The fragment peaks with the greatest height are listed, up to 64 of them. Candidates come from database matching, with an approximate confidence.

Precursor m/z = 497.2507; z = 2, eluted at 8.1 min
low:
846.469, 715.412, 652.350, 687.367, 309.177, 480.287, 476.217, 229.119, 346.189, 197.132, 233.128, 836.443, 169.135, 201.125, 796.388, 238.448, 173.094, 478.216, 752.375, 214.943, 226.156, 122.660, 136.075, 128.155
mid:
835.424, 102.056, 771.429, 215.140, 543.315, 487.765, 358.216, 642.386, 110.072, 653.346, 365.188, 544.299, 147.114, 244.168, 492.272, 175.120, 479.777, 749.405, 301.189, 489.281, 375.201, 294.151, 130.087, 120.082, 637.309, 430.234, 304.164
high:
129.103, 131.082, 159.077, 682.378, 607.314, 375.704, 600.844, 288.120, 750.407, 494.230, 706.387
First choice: SAEVIEAM[+15.9949]K
Est. probability: 99%
Molecular formula: C41H72N10O16S; Theoretical neutral mass: 992.4848 Da; Matched intensity: 51%; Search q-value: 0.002; Protein's organism: Acididesulfobacillus acetoxydans; Neutral mass: 992.487 Da
Matched peaks:
102.056 imm E
129.103 y1-18
130.087 y1-17
131.082 a2
147.114 y1
159.077 b2
288.120 b3
294.151 y2
301.189 y3-64
304.164 y5^2
365.188 y3
430.234 y4-64
476.217 y4-18
494.230 y4
543.315 y5-64
607.314 y5
642.386 y6-64
706.387 y6
771.429 y7-64
835.424 y7

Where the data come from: The sample derives from Acididesulfobacillus acetoxydans. Recorded for this sample: strain: DSM 29876; material: cells; medium: anoxic basal medium with glycerol and yeast extract; time: mid-exponential phase; treatment: nitrate as electron acceptor (20 mM nitrate). enzyme=trypsin. MS2 spectra: HCD, acquired on Orbitrap Exploris 480.